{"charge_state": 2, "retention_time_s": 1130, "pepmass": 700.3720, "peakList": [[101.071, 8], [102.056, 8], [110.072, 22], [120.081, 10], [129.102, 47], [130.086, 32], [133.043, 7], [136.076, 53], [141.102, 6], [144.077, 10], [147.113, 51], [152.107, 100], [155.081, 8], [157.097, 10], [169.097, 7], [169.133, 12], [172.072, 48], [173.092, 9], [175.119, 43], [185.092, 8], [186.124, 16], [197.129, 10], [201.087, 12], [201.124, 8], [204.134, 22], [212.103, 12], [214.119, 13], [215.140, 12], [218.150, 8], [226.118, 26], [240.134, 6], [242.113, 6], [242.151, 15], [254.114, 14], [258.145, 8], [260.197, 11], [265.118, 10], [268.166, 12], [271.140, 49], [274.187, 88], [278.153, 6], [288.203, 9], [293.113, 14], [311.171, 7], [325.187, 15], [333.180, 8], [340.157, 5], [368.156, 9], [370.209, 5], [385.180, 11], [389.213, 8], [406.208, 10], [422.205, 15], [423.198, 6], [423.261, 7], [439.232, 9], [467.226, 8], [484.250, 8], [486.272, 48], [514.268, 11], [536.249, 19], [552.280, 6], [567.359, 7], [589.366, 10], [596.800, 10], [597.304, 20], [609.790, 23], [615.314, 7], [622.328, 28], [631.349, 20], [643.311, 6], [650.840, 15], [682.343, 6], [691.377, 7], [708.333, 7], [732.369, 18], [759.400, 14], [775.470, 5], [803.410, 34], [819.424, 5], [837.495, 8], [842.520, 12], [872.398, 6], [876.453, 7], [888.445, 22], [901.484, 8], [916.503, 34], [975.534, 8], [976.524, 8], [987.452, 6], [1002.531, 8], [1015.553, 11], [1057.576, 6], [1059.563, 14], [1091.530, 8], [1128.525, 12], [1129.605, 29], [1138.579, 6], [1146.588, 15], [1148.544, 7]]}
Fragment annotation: {"147.113": "y1", "271.140": "b3", "172.072": "b2", "129.102": "y1-H2O", "916.503": "y8", "803.410": "y7", "130.086": "y1-NH3", "1129.605": "y10", "536.249": "y5", "732.369": "y6", "422.205": "y4", "254.114": "b3-NH3", "1015.553": "y9", "385.180": "b4", "144.077": "a2", "439.232": "int(AK(cr)NG)", "368.156": "b4-NH3", "467.226": "b5-NH3", "484.250": "b5", "691.377": "p-H2O^2", "278.153": "y2", "370.209": "int(GVNV)"}
Putative peptide: NGVNVLAK(cr)NGSMK
Match probability: 90%
From protein: Flagellin (fliC, P04949)
Peptide ends: one end was not made by the enzyme
Residues whose order the peaks leave open: N1-G2, G10-S11

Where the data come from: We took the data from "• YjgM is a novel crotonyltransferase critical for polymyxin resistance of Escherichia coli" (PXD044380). Sample: Escherichia coli. Recorded for this sample: material: whole-cell protein; genotype: wild type; extract: crotonyl-lysine peptide enrichment. Digested with trypsin. Spectra from Q Exactive, fragmentation method HCD.